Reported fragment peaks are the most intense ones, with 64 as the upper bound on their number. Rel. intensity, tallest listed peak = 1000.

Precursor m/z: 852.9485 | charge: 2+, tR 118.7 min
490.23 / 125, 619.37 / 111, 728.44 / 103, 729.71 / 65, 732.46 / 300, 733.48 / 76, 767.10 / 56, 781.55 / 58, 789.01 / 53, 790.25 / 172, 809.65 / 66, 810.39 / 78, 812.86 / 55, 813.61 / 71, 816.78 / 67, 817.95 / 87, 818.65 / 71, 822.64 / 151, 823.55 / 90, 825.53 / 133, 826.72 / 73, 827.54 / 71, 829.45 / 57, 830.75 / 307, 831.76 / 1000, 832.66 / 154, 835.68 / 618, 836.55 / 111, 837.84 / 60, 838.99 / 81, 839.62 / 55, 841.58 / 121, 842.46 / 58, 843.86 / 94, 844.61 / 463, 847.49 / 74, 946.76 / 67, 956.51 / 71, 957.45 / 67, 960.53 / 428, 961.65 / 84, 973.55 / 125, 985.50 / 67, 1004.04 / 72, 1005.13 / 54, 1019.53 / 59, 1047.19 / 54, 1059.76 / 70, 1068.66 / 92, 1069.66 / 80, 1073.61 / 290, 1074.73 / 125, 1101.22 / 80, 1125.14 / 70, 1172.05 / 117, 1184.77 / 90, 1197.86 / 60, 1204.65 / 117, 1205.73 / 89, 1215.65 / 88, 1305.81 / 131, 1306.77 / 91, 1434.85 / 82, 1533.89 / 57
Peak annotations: {"y4": 490.23, "y5 +E": 619.37, "y6 +L": 732.46, "y7 +D": 847.49, "y8 +L": 960.53, "y9 +L": 1073.61, "y10 +M": 1204.65, "y11 +T": 1305.81, "y12 +E": 1434.85, "y13 +V": 1533.89, "b8": 973.55, "b10 +LE": 1215.65, "y7-18": 829.45, "b6-17": 728.44, "b8-17": 956.51, "b9-18": 1068.66, "precursor-18^2": 843.86, "y6+i": 733.48, "y8+i": 961.65, "y9+i": 1074.73, "y10+i": 1205.73, "y11+i": 1306.77}
First choice: [Carbamyl]-KVETMLLDLENQTK (0.60); else K[Carbamyl]VETMLLDLENQTK (0.30)
Same sequence; the site is what is uncertain.
Source protein: Methyl-accepting chemotaxis protein McpC (mcpC, P54576)
Protein positions: 456-469
Measured neutral mass: 1703.882 Da

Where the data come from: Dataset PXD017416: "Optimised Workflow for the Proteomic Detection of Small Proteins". In terms of species, the sample is from Bacillus subtilis subsp. subtilis str. 168. Sample details: strain: 168 trp+; material: cells; extract: Lys-C digest; method: LTQ Orbitrap Elite, CID. Fragmentation | CID. The fragment scans are low resolution (about ±0.5 m/z).